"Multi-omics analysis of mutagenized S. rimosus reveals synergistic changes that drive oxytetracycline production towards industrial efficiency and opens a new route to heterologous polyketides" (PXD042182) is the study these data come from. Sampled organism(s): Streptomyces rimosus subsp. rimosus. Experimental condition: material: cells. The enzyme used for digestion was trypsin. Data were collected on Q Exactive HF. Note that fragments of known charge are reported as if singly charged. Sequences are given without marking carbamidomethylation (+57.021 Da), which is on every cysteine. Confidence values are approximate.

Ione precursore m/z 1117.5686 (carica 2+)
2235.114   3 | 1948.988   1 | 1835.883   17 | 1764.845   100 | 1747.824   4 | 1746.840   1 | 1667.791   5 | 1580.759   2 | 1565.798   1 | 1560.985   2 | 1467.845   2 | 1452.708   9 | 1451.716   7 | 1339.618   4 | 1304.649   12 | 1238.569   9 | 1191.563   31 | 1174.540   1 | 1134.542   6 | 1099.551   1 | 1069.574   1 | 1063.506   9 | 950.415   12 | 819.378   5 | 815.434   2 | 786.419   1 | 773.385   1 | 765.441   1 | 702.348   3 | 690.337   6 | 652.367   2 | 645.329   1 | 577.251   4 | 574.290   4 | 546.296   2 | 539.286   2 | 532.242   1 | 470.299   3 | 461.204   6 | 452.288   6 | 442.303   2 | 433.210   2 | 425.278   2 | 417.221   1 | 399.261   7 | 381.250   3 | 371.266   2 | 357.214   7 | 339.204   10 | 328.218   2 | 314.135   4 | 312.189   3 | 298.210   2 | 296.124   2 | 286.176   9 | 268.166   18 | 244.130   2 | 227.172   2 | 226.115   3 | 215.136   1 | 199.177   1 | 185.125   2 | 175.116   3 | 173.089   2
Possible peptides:
  ATILAPSEFIGAIMELCQNR (prob. 0.99)
Modified residues: only the fixed ones | Share of listed intensity explained: 78% | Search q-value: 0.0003 | Protein's organism: Streptomyces rimosus
Fragment annotation:
b_3-H2O: 268.166
b_3: 286.176
int(PSE-H2O): 296.124
int(ILA): 298.210
int(PSE): 314.135
a_4: 371.266
b_4-H2O: 381.250
b_4: 399.261
y_3: 417.221
a_5: 442.303
b_5-H2O: 452.288
int(PSEF): 461.204
b_5: 470.299
int(PSEFI): 574.290
y_4: 577.251
y_5: 690.337
y_6: 819.378
y_7: 950.415
y_8: 1063.506
y_9: 1134.542
y_10-NH3: 1174.540
y_10: 1191.563
y_11: 1304.649
y_12: 1451.716
y_12 13C: 1452.708
y_13: 1580.759
y_14: 1667.791
y_15-H2O: 1746.840
y_15-NH3: 1747.824
y_15: 1764.845
y_16: 1835.883